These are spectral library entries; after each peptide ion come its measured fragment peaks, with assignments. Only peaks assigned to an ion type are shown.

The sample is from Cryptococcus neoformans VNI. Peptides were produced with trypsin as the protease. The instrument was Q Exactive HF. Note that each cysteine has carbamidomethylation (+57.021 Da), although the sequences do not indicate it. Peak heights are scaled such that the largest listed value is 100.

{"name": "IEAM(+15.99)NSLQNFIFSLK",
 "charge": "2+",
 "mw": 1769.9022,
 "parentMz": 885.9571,
 "peakList": [[868.487,8,"y(7)"],[607.382,16,"y(5)"],[494.296,42,"y(4)"],[461.205,17,"b(4)"],[347.229,38,"y(3)"],[314.170,18,"b(3)"],[260.196,17,"y(2)"],[243.134,36,"b(2)"],[219.080,14,"int AM(+15.99)"],[215.139,17,"a(2)"],[147.113,39,"y(1)"],[130.086,15,"y(1)-NH3"],[129.102,11,"y(1)-H2O"],[120.081,39,"imm F"],[102.055,7,"imm E"],[101.071,7,"imm Q"],[86.097,100,"imm L/I"],[84.081,9,"imm K-NH3"],[84.045,12,"imm E-H2O"]]}
Confidence: confident

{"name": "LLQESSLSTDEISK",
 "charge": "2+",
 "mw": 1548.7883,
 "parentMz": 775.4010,
 "peakList": [[892.456,10,"y(8)"],[779.375,40,"y(7)"],[692.343,14,"y(6)"],[662.316,23,"y(12)++"],[658.338,10,"b(6)"],[653.310,40,"y(12)-H2O++"],[640.328,10,"b(6)-H2O"],[591.296,9,"y(5)"],[571.307,13,"b(5)"],[553.295,8,"b(5)-H2O"],[484.274,33,"b(4)"],[476.269,13,"y(4)"],[456.280,7,"a(4)"],[371.192,14,"int LQE"],[355.232,74,"b(3)"],[347.227,24,"y(3)"],[345.139,11,"int QES"],[258.108,56,"int QE"],[242.149,20,"int LQ"],[234.144,58,"y(2)"],[230.112,7,"int QE-CO"],[227.175,78,"b(2)"],[199.180,100,"a(2)"],[147.112,25,"y(1)"],[129.102,30,"y(1)-H2O"],[101.071,98,"imm Q"],[86.097,70,"imm L/I"],[84.081,14,"imm K-NH3"],[84.045,14,"imm E-H2O"]]}
Confidence: confident